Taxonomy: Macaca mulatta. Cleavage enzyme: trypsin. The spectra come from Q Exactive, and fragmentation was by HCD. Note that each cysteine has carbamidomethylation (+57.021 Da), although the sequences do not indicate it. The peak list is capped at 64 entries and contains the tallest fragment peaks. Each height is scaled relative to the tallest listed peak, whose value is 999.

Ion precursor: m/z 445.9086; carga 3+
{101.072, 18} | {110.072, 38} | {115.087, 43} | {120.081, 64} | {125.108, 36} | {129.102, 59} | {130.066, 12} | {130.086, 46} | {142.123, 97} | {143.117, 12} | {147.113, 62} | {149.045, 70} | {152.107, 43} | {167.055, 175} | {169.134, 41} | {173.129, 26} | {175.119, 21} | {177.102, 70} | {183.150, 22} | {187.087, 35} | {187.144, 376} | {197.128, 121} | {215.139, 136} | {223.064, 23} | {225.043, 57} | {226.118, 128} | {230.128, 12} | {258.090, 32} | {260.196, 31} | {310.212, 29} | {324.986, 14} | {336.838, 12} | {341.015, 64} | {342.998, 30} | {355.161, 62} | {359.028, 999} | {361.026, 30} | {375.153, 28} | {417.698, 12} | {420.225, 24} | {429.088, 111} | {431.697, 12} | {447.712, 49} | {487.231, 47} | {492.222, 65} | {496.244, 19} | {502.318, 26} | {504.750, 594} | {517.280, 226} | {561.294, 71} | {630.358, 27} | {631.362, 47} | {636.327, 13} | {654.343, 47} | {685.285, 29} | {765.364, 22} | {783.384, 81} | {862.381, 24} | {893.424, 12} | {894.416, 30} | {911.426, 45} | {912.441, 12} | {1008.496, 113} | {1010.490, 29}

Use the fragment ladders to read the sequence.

Taking the precursor at m/z 445.9086 with its charge of 3+, we get a neutral mass of 1334.704 Da.

y ladder from the C-terminus, baseline water + proton = 19.018:
y1 147.113: +128.095 = K
y2 260.196: +113.083 = L/I
y3 420.225: +160.029 = C(+57.02)
y4 517.280: +97.055 = P
y5 654.343: +137.063 = H
y6 783.384: +129.041 = E
y7 911.426: +128.042 = Q
y8 1008.496: +97.070 = P
From the last y ion to the intact peptide (MH+): 327.22 = unidentified residues

Partial sequence: <327.22>PQEHPCLK. Each L may be isoleucine.

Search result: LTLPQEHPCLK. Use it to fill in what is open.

327.22 Da is LTL, whose residues add up to 327.216.
Its calculated mass is 1334.702 Da, and the precursor gives 1334.704.

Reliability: high
Peak labels: y8^2 504.750, a2 187.144, y4 517.280, b2 215.139, internal PQ 226.118, b2-18 197.128, y8 1008.496, y6 783.384, y9^2 561.294, internal PQEH 492.222, internal PQE 355.161, y1 147.113, y1-18 129.102, y7-17^2 447.712, y5 654.343, y1-17 130.086, y7 911.426, imm H 110.072, internal PC 258.090, y2 260.196, y7-17 894.416, b3-18 310.212, y3 420.225, y6-18 765.364, y8-17^2 496.244, imm Q 101.072, y8^3 336.838, y7-18 893.424